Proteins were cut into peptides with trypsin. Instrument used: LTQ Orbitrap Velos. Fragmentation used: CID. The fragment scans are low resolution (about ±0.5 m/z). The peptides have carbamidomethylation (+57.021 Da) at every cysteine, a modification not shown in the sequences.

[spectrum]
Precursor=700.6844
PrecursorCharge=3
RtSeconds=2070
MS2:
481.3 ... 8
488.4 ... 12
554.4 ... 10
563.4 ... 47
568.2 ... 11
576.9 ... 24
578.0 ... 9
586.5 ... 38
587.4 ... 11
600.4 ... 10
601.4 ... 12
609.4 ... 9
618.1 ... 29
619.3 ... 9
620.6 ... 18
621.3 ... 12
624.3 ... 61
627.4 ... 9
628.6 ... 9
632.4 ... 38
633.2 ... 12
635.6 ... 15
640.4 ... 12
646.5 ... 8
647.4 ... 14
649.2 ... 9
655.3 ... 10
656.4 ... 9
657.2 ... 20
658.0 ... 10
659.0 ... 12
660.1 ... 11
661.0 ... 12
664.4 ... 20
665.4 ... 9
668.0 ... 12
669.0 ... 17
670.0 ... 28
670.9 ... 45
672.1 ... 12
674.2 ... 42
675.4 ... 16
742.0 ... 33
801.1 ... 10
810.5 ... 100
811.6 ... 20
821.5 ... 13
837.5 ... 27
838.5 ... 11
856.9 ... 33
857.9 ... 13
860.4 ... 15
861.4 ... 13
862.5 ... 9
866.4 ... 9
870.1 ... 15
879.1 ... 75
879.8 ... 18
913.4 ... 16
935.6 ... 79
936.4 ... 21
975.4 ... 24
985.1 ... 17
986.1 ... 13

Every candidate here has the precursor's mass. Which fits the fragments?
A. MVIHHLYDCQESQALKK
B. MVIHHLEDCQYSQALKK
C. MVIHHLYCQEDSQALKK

Option B.

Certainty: confident, 99%
Fragment matches: 481.3: b4, 488.4: b8²⁺, 563.4: y9²⁺, 568.2: b9²⁺, 586.5: y14³⁺, 618.1: b5, 619.3: b5 M+1, 632.4: b10²⁺, 674.2: y6, 675.4: y6 M+1, 742.0: y12²⁺, 810.5: y13²⁺, 821.5: b13²⁺, 837.5: y7, 838.5: y7 M+1, 856.9: b14²⁺, 860.4: b7, 879.1: y14²⁺, 913.4: b15²⁺, 935.6: y15²⁺, 975.4: b8, 985.1: y16²⁺